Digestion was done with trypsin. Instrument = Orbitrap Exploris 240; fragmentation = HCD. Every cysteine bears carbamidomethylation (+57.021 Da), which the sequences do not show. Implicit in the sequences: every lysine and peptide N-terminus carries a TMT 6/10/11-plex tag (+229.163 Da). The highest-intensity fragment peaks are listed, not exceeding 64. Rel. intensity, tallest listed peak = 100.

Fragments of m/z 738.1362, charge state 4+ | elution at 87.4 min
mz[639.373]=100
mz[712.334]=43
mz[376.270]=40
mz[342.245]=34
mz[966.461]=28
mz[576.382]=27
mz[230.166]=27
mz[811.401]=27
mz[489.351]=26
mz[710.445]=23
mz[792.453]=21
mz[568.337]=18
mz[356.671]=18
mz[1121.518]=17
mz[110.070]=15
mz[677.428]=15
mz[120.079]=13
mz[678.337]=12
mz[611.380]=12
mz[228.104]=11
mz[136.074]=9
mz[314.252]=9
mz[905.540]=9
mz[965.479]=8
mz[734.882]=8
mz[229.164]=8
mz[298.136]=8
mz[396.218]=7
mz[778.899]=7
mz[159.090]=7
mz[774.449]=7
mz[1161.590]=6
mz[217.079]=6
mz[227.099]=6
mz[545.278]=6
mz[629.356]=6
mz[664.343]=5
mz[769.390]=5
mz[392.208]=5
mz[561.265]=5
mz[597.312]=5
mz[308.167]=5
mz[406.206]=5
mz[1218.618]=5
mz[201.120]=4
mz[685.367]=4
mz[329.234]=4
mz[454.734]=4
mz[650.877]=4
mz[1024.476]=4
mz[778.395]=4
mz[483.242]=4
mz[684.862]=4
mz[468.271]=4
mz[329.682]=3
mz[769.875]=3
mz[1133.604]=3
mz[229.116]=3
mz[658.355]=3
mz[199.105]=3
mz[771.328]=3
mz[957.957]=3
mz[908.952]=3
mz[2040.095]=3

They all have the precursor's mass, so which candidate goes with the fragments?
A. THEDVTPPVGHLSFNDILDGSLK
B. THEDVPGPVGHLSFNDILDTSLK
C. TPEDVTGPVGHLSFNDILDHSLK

B

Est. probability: 0.99
Peak assignments: 110.070 is immonium H; 120.079 is immonium F; 201.120 is int. LS; 217.079 is int. DT; 229.116 is int. DI; 230.166 is tag ion; 308.167 is int. GHL; 356.671 is b4 2+; 376.270 is y1; 406.206 is b5 2+; 454.734 is b6 2+; 468.271 is b2; 483.242 is b7 2+; 489.351 is y2; 545.278 is int. PGPVGH; 576.382 is y3; 597.312 is b3; 677.428 is y4; 678.337 is b11 2+; 712.334 is b4; 734.882 is b12 2+; 769.390 is b13-H2O 2+; 774.449 is y5-H2O; 778.395 is b13 2+; 792.453 is y5; 811.401 is b5; 905.540 is y6; 908.952 is b15 2+; 957.957 is b16-NH3 2+; 965.479 is b7; 966.461 is b16 2+; 1133.604 is a9; 1161.590 is b9; 1218.618 is b10